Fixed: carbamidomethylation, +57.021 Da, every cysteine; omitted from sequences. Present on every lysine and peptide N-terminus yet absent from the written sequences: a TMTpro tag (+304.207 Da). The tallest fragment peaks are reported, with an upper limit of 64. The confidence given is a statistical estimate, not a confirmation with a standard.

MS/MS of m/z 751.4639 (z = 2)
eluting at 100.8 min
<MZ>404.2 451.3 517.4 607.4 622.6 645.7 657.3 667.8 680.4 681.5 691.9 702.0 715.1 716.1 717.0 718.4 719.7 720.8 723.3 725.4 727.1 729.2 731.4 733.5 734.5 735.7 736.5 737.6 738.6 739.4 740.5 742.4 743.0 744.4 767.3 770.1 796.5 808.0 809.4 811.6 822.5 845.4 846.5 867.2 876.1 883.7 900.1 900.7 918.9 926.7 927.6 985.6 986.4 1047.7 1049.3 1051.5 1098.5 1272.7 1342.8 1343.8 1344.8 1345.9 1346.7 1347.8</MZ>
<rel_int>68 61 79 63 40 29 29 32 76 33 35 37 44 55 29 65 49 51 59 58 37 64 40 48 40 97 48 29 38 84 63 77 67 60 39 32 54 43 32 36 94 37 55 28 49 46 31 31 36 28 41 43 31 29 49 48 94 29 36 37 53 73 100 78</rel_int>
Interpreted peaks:
mz,ion
451.3,y1
607.4,y3
822.5,y5
985.6,y6
1098.5,y7
404.2,b1
517.4,b2
680.4,b3
1051.5,b7
742.4,prec-H2O 2+
681.5,b3 13C
Interpretation: VLYSQGVK, 0.99
Modified residues: only the fixed ones
Formula: C57[13C]14H118N12[15N]4O18
Calculated mass: 1500.9161 Da
Precursor error: -1.9 ppm
Intensity explained: 23%
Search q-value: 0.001
Residues whose order the peaks leave open: S4-Q5, G6-V7

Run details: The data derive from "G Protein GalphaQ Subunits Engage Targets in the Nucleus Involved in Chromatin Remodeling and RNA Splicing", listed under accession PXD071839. The sample is from Homo sapiens. Sample conditions: strain: HEK293A; material: cells; extract: streptavidin pulldown of biotinylated proteins; multiplexed conditions: Galphaq(Q209L)-TurboID, Galphaq(wild type)-TurboID, TurboID-CaaX control. Proteolysis: trypsin. How were the spectra acquired? On Orbitrap Fusion, using CID. Low-resolution MS/MS; allow 0.5 m/z on fragment masses.